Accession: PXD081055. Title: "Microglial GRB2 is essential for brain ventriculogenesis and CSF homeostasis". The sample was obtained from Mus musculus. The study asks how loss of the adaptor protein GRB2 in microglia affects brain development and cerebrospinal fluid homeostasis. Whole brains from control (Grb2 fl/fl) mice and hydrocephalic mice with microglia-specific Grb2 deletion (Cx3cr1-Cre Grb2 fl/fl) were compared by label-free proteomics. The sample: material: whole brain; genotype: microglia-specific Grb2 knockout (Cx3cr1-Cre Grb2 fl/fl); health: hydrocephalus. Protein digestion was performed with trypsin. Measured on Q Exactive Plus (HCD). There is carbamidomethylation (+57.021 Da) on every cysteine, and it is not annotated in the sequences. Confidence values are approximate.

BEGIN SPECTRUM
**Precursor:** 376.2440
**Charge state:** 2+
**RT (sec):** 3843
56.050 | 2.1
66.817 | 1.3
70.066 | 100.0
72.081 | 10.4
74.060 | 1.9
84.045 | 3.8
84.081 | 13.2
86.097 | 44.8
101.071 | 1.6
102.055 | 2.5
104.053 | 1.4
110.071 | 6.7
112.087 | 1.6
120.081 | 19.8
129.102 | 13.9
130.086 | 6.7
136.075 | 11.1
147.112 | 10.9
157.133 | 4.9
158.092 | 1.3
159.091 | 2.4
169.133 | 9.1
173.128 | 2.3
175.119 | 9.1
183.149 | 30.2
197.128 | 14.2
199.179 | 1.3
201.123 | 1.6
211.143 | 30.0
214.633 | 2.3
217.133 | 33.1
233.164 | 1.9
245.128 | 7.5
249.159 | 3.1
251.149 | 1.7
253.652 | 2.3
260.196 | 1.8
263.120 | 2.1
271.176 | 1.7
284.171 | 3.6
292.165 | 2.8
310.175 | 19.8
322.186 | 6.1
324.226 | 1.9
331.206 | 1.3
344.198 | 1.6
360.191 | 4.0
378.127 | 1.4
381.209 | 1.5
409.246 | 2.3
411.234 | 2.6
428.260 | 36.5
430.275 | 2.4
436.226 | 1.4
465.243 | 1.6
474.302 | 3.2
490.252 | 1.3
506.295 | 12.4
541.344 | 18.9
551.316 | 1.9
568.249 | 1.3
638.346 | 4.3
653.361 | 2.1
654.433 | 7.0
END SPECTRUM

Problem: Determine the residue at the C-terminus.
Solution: Arginine (R).

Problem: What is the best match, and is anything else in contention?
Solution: PLLPVGR (prob. 0.95)

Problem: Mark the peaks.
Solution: immonium P 70.07, immonium L/I 86.10, y4 428.26, a2 183.15, b2 211.14, y5 541.34, int PV 197.13, immonium V 72.08, y1 175.12, int PV-CO 169.13, y6 654.43, y4-NH3 411.23, y4²⁺ 214.63, b3 324.23, y5²⁺ 271.18, immonium R-NH3 112.09, y3 331.21, y1-NH3 158.09

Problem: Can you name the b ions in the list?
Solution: b2 and b3.